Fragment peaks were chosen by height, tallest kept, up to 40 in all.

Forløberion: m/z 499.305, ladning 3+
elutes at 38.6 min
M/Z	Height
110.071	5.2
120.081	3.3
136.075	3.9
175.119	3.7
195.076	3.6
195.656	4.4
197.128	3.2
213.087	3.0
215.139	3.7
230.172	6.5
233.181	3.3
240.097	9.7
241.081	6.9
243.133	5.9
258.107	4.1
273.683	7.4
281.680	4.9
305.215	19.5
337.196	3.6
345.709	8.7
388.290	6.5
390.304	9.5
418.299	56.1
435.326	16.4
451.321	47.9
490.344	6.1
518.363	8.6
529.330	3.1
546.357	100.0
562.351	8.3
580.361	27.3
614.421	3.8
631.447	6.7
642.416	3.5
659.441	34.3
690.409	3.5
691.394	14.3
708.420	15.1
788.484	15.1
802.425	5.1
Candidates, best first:
1. [TMTpro]-LQLEQEK[TMTpro] (confident)
Modifications: a TMTpro tag on the N-terminus and a TMTpro tag on K7
Chemical formula: C54[13C]14H116N12[15N]4O20
Calculated monoisotopic mass: 1494.8903 Da
Matched intensity: 81%
Bonds covered: 6 of 6
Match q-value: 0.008
Observed mass: 1494.893 Da
Order not shown by the fragments: none
Fragment matches:
ion	m/z
int LE-CO	215.139
int EQ-H2O	240.097
int LE	243.133
int EQ	258.107
y2-H2O²⁺	281.680
whole tag	305.215
y3-H2O²⁺	345.709
a1	390.304
b1	418.299
y1	451.321
a2	518.363
b2-NH3	529.330
b2	546.357
y2-H2O	562.351
y2	580.361
a3	631.447
b3-NH3	642.416
b3	659.441
y3-H2O	690.409
y3-NH3	691.394
y3	708.420
b4	788.484

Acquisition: Organism: Homo sapiens. Digest: trypsin. The technique used to fragment the peptides was HCD.